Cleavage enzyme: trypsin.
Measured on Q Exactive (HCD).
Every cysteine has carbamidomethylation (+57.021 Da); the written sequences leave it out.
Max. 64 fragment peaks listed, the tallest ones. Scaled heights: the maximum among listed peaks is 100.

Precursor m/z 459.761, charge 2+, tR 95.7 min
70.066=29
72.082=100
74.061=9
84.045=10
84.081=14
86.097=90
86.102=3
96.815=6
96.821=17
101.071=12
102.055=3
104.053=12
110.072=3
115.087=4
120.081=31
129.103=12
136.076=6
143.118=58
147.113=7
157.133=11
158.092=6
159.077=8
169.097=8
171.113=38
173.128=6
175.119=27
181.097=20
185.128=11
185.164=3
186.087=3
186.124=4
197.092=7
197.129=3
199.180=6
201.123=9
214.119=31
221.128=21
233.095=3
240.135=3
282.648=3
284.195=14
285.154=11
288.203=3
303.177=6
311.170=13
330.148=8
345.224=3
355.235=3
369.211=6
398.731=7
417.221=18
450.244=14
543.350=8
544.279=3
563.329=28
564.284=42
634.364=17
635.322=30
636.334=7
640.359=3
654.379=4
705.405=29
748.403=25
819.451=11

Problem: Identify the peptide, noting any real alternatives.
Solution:
- AVLAFGGQR, probability 0.99

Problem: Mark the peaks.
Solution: immonium V (72.082) | immonium L/I (86.097) | a2 (143.118) | y5 (564.284) | b2 (171.113) | immonium F (120.081) | y6 (635.322) | y1 (175.119) | y7 (748.403) | y4 (417.221) | b3 (284.195) | immonium Q (101.071) | internal-LA-CO (157.133) | internal-LA (185.128) | immonium Q-NH3 (84.045) | y1-NH3 (158.092) | y2 (303.177) | y5²⁺ (282.648) | b4 (355.235) | internal-GQ (186.087)

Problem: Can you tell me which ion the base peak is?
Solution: The ion at m/z 72.082 is immonium V, corresponding to the immonium ion of valine.

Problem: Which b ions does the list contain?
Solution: b2, b3 and b4.

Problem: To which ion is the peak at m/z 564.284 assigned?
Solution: You are looking at y5 at m/z 564.284, which corresponds to the last 5 residues (FGGQR), charge 1+.

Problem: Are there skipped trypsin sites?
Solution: Missed sites: 0.